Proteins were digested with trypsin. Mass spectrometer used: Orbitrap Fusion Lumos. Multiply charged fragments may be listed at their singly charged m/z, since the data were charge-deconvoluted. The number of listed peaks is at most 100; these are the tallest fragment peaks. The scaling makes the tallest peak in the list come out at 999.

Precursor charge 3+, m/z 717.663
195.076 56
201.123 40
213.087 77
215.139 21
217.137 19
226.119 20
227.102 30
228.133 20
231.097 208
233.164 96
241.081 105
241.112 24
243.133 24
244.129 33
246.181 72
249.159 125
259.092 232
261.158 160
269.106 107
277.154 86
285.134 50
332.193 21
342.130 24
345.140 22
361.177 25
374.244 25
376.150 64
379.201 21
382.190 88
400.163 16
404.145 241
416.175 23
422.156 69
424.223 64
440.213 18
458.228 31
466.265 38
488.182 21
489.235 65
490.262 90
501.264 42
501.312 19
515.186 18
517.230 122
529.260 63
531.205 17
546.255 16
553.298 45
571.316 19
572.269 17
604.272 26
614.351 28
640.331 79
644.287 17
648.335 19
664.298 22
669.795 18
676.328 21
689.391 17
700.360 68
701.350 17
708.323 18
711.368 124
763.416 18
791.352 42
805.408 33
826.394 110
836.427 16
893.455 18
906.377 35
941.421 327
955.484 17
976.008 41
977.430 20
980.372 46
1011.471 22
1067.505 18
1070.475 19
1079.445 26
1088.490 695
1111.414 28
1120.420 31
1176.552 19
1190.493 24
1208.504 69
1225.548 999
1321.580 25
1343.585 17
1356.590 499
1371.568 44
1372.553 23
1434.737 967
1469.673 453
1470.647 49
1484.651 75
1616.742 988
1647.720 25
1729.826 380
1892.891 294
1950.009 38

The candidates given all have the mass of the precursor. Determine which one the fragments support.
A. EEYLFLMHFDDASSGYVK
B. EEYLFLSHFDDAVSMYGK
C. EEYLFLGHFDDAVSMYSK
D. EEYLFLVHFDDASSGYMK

Answer: A
How many b and y ions match? 18 for A, 8 for B, 8 for C and 8 for D.

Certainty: 99%
Annotated peaks:
a2: 231.097
internal LF-CO: 233.164
b2-H2O: 241.081
internal MH-CO: 241.112
y2: 246.181
b2: 259.092
internal LF: 261.158
internal MH: 269.106
y5²⁺: 277.154
internal HF: 285.134
internal LFL: 374.244
internal LMH: 382.190
internal HFD: 400.163
b3-H2O: 404.145
internal MHF: 416.175
b3: 422.156
internal YLF: 424.223
y4: 466.265
internal HFDD: 515.186
b4-H2O: 517.230
internal FLMH: 529.260
internal MHFD: 531.205
y5: 553.298
y11-H2O²⁺: 604.272
y6: 640.331
b5-H2O: 664.298
y12-H2O²⁺: 669.795
y7: 711.368
y8: 826.394
y9: 941.421
y17²⁺: 1011.471
y10-H2O: 1070.475
y10: 1088.490
y11: 1225.548
y12: 1356.590
y13: 1469.673
y14: 1616.742
y15: 1729.826
y16: 1892.891